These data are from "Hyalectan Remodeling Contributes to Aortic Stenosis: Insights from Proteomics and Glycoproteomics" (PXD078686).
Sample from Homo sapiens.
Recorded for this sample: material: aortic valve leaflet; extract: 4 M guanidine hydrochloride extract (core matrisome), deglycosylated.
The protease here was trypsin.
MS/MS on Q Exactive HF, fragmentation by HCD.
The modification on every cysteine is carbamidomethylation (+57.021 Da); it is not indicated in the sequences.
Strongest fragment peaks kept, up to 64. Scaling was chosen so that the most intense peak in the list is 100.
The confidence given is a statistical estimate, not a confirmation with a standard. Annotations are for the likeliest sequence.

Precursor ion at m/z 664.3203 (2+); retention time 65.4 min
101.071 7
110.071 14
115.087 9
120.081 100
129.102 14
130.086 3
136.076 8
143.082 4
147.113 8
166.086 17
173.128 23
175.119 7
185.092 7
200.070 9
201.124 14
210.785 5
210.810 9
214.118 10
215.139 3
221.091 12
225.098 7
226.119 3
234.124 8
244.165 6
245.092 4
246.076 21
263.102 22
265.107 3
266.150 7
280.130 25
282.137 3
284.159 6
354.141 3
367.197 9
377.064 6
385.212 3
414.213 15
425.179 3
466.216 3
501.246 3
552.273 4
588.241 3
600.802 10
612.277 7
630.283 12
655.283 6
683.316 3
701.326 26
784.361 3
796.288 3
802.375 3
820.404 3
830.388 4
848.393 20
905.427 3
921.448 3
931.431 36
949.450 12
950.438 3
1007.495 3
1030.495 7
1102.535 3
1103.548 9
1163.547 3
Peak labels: y1 +F 166.086 | y2 +N 280.130 | b3 +LYH 414.213 | b4 +S 501.246 | b5 +E 630.283 | b6 +A 701.326 | b7 +F 848.393 | b8 +T 949.450 | y2-NH3 263.102 | b5-H2O 612.277 | b6-H2O 683.316 | b7-H2O 830.388 | b8-H2O 931.431 | b8-H2O^2 466.216 | b9-H2O 1030.495 | a7 820.404 | a8 921.448 | internal-TV-CO 173.128 | internal-TV 201.124 | internal-VN 214.118 | internal-HS 225.098 | internal-HSE 354.141 | internal-HSEA 425.179 | H immonium 110.071 | F immonium 120.081 | Y immonium 136.076
Top candidate: LYHSEAFTVNF
Probability correct: 99%
Mods: none; Elemental formula: C63H86N14O18; Theoretical neutral mass: 1326.6245 Da; Precursor mass error: +1.2 ppm; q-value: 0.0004; From protein: Alpha-1-antitrypsin (SERPINA1, P01009); Protein positions: 161-171; Neutral mass: 1326.626 Da; Order not fixed by the main ion series: L1-H3